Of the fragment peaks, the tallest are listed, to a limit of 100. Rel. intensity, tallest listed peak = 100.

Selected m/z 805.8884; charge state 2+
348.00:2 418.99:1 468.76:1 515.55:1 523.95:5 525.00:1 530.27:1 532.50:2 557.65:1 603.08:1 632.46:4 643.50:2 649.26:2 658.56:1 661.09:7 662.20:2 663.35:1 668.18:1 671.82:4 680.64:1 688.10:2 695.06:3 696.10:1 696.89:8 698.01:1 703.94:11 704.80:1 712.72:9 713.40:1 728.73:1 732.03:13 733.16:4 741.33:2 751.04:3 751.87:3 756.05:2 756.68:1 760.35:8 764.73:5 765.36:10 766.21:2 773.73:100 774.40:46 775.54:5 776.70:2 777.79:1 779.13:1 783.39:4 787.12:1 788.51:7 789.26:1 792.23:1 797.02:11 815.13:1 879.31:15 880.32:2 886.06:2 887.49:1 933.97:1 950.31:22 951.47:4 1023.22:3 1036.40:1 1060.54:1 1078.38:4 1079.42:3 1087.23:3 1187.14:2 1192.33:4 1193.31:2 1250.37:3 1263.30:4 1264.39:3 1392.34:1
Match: M(ox)AEANKAFAHYRW
Probability: 99%
Molecular formula: C73H103N21O19S
Precursor mass error: +10.1 ppm
Backbone bonds with an ion: 6 of 12
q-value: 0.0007
Protein match: Small ribosomal subunit protein uS7 (rpsG, A0A2T5IPA7)
Neutral mass: 1609.762 Da
Peaks accounted for: 950.31: y7 or b9, 879.31: y6 or b8, 732.03: b7 or y5, 703.94: b12++ or a7, 696.89: y11++, 523.95: y3, 1192.33: y9, 1263.30: y10, 1078.38: y8, 1250.37: b11, 1087.23: b10, 1264.39: y10 isotope, 1193.31: y9 isotope, 525.00: y3 isotope

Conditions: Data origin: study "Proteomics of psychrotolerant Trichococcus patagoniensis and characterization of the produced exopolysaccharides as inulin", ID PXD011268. Taxon: Trichococcus patagoniensis. Conditions of this sample: strain: DSM 18806T; material: cells; treatment: growth at 0 °C; extract: French press lysate, in-gel tryptic digest; fraction: gel slice d. Peptides were generated by digestion with trypsin. Peptides were fragmented with CID and the spectra were recorded on LTQ Orbitrap. The fragment scans are low resolution (about ±0.5 m/z).